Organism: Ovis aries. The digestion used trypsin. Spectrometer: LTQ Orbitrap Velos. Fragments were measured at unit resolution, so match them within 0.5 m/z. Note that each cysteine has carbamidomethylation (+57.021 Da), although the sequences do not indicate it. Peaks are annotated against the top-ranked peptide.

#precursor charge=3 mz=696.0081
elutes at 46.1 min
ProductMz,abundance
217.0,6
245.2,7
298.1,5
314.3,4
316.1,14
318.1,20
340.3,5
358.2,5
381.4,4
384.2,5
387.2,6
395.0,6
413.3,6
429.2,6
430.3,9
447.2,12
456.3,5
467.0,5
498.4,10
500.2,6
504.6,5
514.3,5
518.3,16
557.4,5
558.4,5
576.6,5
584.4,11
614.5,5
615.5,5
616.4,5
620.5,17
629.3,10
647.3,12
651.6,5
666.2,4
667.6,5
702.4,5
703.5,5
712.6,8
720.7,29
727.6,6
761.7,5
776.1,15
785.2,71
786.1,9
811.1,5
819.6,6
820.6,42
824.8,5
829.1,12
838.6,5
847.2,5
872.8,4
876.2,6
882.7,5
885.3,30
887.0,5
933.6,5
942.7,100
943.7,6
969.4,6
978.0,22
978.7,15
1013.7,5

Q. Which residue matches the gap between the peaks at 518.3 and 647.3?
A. The separation is 129.0, consistent with glutamate (E) at residue mass 129.0.

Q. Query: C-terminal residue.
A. That is lysine (K).

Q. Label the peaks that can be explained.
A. 456.3 is y4+, 584.4 is y6+ +GA, 712.6 is y7+ +K, 882.7 is y9+ +GI, 498.4 is y10++ +L, 620.5 is y12++ +ED, 720.7 is y14++ +SI, 785.2 is y15++ +E, 820.6 is y16++ +A, 885.3 is y17++ +E, 942.7 is y18++ +D, 978.0 is y19++ +A, 318.1 is b3+ +MAD, 447.2 is b4+ +E, 518.3 is b5+ +A, 647.3 is b6+ +E, 776.1 is y15-H2O++, 429.2 is b4-H2O+, 629.3 is b6-H2O+

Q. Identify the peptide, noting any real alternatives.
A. MADEAESIEDLGIKGAHATK - 0.99

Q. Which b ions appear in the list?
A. b3, b4, b5 and b6.

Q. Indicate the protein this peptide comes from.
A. Fibrinogen alpha chain (JEQ12_007053, A0A835ZZ97), residues 612 to 631 (other genes whose proteins hold it: 1).

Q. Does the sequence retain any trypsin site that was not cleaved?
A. The sequence shows 1: after K14.

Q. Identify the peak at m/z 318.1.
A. The peak at m/z 318.1 comes from b3+, that is, the first 3 residues (MAD), charge 1+.